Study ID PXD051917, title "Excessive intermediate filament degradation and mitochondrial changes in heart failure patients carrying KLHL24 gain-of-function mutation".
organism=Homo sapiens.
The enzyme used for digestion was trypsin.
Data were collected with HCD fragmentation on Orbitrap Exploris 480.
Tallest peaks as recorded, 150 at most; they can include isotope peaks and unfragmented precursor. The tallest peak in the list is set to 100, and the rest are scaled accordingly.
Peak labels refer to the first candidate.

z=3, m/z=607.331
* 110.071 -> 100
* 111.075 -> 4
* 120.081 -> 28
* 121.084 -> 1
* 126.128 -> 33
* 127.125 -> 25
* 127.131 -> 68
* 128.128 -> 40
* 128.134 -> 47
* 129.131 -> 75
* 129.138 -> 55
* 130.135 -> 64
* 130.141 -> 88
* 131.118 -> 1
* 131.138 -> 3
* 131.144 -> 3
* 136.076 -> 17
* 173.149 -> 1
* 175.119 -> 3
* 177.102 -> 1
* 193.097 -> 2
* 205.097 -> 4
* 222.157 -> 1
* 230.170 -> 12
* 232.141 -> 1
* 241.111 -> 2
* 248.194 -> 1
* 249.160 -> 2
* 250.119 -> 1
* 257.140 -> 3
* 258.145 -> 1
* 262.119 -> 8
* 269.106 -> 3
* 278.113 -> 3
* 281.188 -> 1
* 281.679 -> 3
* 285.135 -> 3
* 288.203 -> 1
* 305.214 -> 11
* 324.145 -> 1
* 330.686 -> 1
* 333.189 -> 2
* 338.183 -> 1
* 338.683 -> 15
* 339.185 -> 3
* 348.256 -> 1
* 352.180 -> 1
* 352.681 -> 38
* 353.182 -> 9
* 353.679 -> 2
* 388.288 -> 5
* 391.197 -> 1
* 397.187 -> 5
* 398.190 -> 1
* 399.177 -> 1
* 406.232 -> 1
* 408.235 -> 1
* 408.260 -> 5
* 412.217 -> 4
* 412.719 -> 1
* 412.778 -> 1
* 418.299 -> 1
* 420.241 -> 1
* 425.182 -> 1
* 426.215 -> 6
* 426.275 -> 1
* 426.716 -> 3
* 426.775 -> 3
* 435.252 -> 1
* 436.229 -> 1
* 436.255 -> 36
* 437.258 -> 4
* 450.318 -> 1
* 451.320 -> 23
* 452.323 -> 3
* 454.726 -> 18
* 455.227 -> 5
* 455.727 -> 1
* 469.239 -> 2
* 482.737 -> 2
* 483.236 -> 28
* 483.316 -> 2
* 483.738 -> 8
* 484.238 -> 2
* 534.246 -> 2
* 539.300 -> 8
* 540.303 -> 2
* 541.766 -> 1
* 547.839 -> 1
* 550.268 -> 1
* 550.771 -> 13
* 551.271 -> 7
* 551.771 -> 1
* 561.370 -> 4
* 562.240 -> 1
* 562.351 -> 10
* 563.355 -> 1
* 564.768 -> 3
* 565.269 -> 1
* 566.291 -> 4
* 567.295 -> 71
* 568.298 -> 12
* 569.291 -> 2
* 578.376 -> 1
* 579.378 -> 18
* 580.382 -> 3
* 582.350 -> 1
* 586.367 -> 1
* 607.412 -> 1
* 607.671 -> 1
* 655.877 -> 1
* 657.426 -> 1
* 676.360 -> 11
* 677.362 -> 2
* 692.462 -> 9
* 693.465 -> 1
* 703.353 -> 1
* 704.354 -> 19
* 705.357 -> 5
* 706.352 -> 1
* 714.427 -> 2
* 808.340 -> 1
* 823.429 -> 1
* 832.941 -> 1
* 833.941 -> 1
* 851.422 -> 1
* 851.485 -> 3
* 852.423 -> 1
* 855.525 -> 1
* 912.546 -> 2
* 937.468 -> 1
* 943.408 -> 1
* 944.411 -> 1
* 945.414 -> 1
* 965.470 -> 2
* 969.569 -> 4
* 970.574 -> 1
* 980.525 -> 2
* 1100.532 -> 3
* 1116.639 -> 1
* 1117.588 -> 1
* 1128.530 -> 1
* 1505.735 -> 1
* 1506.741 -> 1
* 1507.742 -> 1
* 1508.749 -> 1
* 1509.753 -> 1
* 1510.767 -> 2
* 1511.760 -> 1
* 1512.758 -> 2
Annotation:
| m/z | ion |
|---|---|
| 451.320 | y1+ |
| 579.378 | y2+ |
| 692.462 | y3+ |
| 855.525 | y4+ |
| 912.546 | y5+ |
| 969.569 | y6+ |
| 1116.639 | y7+ |
| 436.255 | b1+ |
| 567.295 | b2+ |
| 704.354 | b3+ |
| 352.681 | b3++ |
| 851.422 | b4+ |
| 426.215 | b4++ |
| 454.726 | b5++ |
| 965.470 | b6+ |
| 483.236 | b6++ |
| 1128.530 | b7+ |
| 564.768 | b7++ |
| 561.370 | y2-H2O+ |
| 562.351 | y2-NH3+ |
| 281.679 | y2-NH3++ |
| 408.260 | a1+ |
| 539.300 | a2+ |
| 676.360 | a3+ |
| 823.429 | a4+ |
| 937.468 | a6+ |
| 1100.532 | a7+ |
| 177.102 | FG-CO internal |
| 205.097 | FG internal |
| 241.111 | MH-CO internal |
| 257.140 | HF-CO internal |
| 262.119 | FGG internal |
| 269.106 | MH internal |
| 278.113 | GGY internal |
| 285.135 | HF internal |
| 391.197 | GGYI internal |
| 399.177 | HFGG internal |
| 425.182 | FGGY internal |
| 110.071 | imm H |
| 120.081 | imm F |
| 136.076 | imm Y |
| 305.214 | intact tag |
| 126.128 | reporter |
| 127.125 | reporter |
| 127.131 | reporter |
| 128.128 | reporter |
| 128.134 | reporter |
| 129.131 | reporter |
| 129.138 | reporter |
| 130.135 | reporter |
| 130.141 | reporter |
| 131.138 | reporter |
| 131.144 | reporter |
| 111.075 | imm H isotope |
| 121.084 | imm F isotope |
| 353.182 | b3++ isotope |
| 426.716 | b4++ isotope |
| 437.258 | b1+ isotope |
| 452.323 | y1+ isotope |
| 455.227 | b5++ isotope |
| 455.727 | b5++ 2nd isotope |
| 483.738 | b6++ isotope |
| 484.238 | b6++ 2nd isotope |
| 540.303 | a2+ isotope |
| 563.355 | y2-NH3+ isotope |
| 565.269 | b7++ isotope |
| 568.298 | b2+ isotope |
| 580.382 | y2+ isotope |
| 677.362 | a3+ isotope |
| 693.465 | y3+ isotope |
| 705.357 | b3+ isotope |
| 852.423 | b4+ isotope |
| 970.574 | y6+ isotope |
Possible sequences:
1) [TMTpro]-MMHFGGYIQK[TMTpro] - confident
Calculated mass: 1818.9770 Da | Explained intensity: 87% | Cleavages seen: 9 of 9 | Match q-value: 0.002 | Organism: Homo sapiens | Observed mass: 1818.971 Da | Termini: one end was not made by the enzyme | Residues the ladder does not order: none